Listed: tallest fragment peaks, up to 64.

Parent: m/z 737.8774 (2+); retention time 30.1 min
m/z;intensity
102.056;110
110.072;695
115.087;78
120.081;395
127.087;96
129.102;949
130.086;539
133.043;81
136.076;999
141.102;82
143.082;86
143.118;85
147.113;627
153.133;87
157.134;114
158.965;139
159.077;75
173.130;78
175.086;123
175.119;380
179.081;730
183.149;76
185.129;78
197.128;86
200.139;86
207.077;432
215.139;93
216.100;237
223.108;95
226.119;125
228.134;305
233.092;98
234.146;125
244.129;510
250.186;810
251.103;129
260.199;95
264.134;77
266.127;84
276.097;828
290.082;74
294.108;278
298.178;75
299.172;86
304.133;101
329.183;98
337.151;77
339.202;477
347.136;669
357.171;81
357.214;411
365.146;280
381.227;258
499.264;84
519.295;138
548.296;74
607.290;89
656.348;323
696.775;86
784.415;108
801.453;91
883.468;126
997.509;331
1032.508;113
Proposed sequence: [Carbamyl]-YSALNVQHQMLK, probability 0.99
PTMs: carbamylation on the N-terminus
Molecular formula: C64H103N19O19S
Calculated mass: 1473.7398 Da
Backbone bonds with an ion: 10 of 11
Taxon: Homo sapiens
Order not fixed by the main ion series: Q9-M10
Peaks accounted for:
| m/z | ion |
|---|---|
| 110.07 | imm H |
| 129.10 | y1-H2O |
| 130.09 | y1-NH3 |
| 136.08 | imm Y |
| 147.11 | y1 |
| 157.13 | int(AL-CO) |
| 159.08 | int(SA) |
| 179.08 | a1 |
| 185.13 | int(AL) |
| 200.14 | int(LN-CO) |
| 207.08 | b1 |
| 228.13 | int(LN) |
| 260.20 | y2 |
| 266.13 | int(QH) |
| 276.10 | b2-H2O |
| 294.11 | b2 |
| 299.17 | int(ALN) |
| 337.15 | a3 |
| 347.14 | b3-H2O |
| 365.15 | b3 |
| 499.26 | y8^2 |
| 519.30 | y4 |
| 656.35 | y5 |
| 784.42 | y6 |
| 883.47 | y7 |
| 997.51 | y8 |

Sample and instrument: Source organism: Homo sapiens. Conditions of this sample: material: lung tissue; clinical group: lung squamous cell carcinoma tumor; method: label-free LC-MS/MS, Q Exactive, basic reversed-phase fractionation; fraction: bRPLC fraction 11. Proteolysis was carried out with trypsin. These are HCD spectra.